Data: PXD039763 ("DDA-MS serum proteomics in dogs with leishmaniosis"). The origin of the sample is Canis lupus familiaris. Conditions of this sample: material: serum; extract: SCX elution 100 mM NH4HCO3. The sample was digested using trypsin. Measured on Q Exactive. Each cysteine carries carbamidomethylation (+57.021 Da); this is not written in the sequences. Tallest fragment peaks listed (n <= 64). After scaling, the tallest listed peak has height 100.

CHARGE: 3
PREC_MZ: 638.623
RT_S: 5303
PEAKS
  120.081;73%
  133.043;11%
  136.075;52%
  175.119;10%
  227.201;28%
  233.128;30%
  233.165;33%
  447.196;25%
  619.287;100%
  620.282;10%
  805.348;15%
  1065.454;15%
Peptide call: FLCTGGVNPYADPNTCK - 0.60
Neutral mass: 1912.847 Da
Interpreted peaks:
120.08: Imm-F
133.04: Imm-C(cam)
136.08: Imm-Y
233.17: a2
619.29: y5
805.35: y7
1065.45: y9